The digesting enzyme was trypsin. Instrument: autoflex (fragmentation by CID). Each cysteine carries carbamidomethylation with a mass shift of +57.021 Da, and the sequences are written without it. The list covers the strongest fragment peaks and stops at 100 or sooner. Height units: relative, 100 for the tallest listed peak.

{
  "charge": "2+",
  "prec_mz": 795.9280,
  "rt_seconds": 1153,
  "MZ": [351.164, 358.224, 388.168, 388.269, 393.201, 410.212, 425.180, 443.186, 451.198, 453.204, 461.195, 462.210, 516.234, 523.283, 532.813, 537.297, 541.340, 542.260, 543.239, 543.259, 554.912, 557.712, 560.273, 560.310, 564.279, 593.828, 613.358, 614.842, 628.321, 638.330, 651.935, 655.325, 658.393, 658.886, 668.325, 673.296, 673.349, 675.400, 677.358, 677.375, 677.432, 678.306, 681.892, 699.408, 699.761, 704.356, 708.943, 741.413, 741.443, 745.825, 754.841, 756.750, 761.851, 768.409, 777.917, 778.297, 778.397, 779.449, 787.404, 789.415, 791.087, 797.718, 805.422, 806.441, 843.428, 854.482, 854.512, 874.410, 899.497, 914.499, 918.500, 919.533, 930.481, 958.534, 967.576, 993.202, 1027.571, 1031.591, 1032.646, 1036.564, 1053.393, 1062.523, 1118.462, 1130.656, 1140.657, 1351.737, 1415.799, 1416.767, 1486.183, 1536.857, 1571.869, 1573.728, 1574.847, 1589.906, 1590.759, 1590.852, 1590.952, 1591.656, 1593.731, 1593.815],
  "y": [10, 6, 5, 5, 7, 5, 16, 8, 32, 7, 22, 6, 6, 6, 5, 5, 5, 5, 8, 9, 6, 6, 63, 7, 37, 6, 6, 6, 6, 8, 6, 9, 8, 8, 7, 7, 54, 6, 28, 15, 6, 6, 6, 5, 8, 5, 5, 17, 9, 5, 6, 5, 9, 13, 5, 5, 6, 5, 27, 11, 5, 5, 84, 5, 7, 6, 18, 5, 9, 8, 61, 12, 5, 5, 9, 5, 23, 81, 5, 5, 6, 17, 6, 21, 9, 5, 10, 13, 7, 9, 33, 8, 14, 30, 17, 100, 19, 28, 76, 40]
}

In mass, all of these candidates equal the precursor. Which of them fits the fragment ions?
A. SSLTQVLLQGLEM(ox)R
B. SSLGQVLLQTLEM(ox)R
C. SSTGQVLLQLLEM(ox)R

The answer is C. The b and y ion matches total 5 for A, 5 for B and 14 for C.

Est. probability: 0.99
Peak assignments: b5-H2O at 443.19; y3 at 451.20; b5 at 461.20; b6-H2O at 542.26; b6-NH3 at 543.24; b6 at 560.27; y4 at 564.28; b7 at 673.35; y5 at 677.36; parent-NH3 2+ at 787.40; y6 at 805.42; y7-CH4SO at 854.51; b9 at 914.50; y7 at 918.50; b10 at 1027.57; y8 at 1031.59; y9 at 1130.66; b11 at 1140.66; b13 at 1416.77; parent at 1590.85